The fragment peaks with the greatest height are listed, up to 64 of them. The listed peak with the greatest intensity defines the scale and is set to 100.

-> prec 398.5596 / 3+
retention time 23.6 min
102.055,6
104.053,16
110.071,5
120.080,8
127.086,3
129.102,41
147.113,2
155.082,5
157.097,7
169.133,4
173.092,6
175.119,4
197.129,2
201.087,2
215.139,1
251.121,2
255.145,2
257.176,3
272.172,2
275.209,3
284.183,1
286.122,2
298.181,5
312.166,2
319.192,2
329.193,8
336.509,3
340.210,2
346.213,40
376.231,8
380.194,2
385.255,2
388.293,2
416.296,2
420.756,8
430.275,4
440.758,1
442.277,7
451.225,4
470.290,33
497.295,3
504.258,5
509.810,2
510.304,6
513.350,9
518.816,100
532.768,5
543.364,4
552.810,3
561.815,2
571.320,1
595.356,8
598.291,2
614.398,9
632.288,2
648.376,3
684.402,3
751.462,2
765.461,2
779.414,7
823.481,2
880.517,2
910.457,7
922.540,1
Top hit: AELEHALALAR, 0.90
Formula: C52H88N16O16; Monoisotopic mass: 1192.6564 Da; Precursor mass error: +0.5 ppm; Share of listed intensity explained: 13%; Bonds covered: 8 of 10; Source protein: GreA/GreB family elongation factor (Amuc_0531, B2UNZ9); Taxon: Akkermansia muciniphila; Observed mass: 1192.657 Da; Order not fixed by the main ion series: A8-A10
Peak labels: 614.398 -> y6; 376.231 -> y7(2+); 173.092 -> a2; 102.055 -> immonium E; 110.071 -> immonium H; 175.119 -> y1; 430.275 -> y4; 543.364 -> y5; 552.810 -> y10-18(2+); 497.295 -> y9(2+); 751.462 -> y7; 201.087 -> b2; 561.815 -> y10(2+); 440.758 -> y8(2+)
Further peaks fit a co-eluting peptide: MGPMMEMIKK (3+), giving 147.113 -> y1; 275.209 -> y2; 286.122 -> b3; 388.293 -> y3; 648.376 -> y5; 779.414 -> y6; 910.457 -> y7

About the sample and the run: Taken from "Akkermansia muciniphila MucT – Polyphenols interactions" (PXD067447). The sample was sourced from Akkermansia muciniphila ATCC BAA-835. Experimental condition: strain: MucT (ATCC BAA-835); material: cells; medium: basal medium; treatment: vehicle control; time: 12 h. Digestion enzyme: trypsin. These are HCD spectra acquired on Orbitrap Exploris 480.